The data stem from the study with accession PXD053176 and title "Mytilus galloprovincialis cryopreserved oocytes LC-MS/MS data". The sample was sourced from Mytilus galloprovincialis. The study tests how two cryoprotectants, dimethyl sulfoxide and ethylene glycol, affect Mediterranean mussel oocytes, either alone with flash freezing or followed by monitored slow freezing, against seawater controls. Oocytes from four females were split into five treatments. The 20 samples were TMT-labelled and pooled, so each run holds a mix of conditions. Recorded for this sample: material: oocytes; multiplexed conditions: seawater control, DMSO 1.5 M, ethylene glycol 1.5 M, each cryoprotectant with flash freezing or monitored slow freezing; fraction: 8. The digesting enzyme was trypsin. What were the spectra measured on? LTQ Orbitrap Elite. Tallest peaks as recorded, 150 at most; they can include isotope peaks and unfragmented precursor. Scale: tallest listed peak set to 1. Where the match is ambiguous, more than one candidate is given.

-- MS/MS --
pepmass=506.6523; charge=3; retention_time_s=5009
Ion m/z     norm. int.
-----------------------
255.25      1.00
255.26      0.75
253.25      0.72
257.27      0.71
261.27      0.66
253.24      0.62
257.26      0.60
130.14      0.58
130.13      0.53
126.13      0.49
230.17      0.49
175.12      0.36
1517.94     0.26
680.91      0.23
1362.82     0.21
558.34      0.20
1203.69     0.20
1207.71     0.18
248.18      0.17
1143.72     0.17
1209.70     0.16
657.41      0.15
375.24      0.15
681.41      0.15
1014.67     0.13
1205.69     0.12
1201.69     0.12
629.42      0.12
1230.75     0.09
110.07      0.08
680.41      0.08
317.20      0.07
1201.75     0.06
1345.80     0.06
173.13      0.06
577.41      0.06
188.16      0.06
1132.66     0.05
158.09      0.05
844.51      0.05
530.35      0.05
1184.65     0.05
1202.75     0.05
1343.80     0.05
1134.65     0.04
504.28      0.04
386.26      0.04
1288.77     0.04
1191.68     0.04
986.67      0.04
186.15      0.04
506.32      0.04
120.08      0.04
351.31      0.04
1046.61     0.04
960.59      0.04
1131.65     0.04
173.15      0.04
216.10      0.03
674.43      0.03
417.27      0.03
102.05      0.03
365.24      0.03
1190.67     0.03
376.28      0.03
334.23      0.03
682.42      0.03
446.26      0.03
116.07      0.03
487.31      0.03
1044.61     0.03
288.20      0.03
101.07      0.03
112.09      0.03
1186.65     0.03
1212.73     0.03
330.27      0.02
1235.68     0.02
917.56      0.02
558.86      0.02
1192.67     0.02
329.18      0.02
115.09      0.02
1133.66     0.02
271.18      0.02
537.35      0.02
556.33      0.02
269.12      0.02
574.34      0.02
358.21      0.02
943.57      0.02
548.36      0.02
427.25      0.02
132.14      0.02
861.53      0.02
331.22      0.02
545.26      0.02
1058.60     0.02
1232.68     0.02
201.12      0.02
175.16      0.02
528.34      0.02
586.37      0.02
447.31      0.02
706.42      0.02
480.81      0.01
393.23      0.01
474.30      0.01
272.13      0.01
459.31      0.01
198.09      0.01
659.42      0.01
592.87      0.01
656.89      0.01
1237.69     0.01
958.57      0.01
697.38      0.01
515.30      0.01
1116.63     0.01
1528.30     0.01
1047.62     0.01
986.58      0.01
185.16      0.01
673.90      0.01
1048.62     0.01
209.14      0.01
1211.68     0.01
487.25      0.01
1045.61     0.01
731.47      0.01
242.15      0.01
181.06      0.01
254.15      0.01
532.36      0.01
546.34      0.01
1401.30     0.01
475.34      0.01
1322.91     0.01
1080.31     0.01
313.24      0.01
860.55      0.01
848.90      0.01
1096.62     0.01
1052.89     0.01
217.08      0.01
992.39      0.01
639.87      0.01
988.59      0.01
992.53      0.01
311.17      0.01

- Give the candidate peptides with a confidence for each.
  (+229.16)-SQLVK(+229.16)ESIR (confidence 0.90)

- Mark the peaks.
  101.07 (imm(Q)), 102.05 (imm(E)), 112.09 (imm(R-17)), 126.13 (reporter ion), 130.13 (reporter ion), 130.14 (reporter ion), 158.09 (y1-17), 175.12 (y1), 230.17 (cleaved tag), 271.18 (y2-17), 288.20 (y2), 317.20 (b1), 358.21 (y3-17), 375.24 (y3), 417.27 (a2), 427.25 (b2-18), 480.81 (y6^2), 487.25 (y4-17), 504.28 (y4), 530.35 (a3), 537.35 (y7^2), 558.34 (b3), 629.42 (a4), 657.41 (b4), 844.51 (y5-17), 861.53 (y5), 986.67 (a5), 1014.67 (b5), 1143.72 (b6), 1201.75 (y8), 1202.75 (a7), 1212.73 (b7-18), 1230.75 (b7), 1517.94 (precursor)

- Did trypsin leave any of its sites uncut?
  Yes; the enzyme missed 1, after K5.